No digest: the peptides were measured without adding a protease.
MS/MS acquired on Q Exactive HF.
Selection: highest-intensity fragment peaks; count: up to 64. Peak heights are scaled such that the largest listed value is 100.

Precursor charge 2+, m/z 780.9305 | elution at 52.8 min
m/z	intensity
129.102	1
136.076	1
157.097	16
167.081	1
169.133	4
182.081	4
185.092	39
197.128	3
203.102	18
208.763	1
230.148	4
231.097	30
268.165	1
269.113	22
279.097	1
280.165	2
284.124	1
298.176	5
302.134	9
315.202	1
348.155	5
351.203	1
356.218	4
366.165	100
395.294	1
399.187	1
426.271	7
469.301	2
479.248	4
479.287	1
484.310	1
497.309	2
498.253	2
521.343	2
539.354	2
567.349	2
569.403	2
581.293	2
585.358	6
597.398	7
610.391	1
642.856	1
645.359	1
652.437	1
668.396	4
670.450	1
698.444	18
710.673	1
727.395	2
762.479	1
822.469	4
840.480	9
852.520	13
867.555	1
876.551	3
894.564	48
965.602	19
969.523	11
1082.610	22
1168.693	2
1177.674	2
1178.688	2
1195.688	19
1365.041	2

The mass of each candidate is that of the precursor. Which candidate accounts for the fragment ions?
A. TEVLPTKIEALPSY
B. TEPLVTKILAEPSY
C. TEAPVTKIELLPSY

The answer is C. Ion types: b and y; matched: 7 for A, 5 for B and 13 for C.

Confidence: high, 99%
Peak labels:
ion	m/z
imm. Y	136.076
int. PS-CO	157.097
int. PS-H2O	167.081
int. PV-CO	169.133
y1	182.081
int. PS	185.092
int. PV	197.128
a2	203.102
int. TK	230.148
b2	231.097
int. APV	268.165
y2	269.113
int. PVT-H2O	280.165
b3-H2O	284.124
int. PVT	298.176
b3	302.134
y3-H2O	348.155
int. IEL	356.218
y3	366.165
b4	399.187
int. PVTK	426.271
int. IELL	469.301
y4	479.248
int. KIEL	484.310
b5	498.253
int. PVTKI	539.354
b6-H2O	581.293
int. PVTKIE	668.396
b7	727.395
b8-H2O	822.469
b8	840.480
b9	969.523
b10	1082.610
b11-H2O	1177.674
b11	1195.688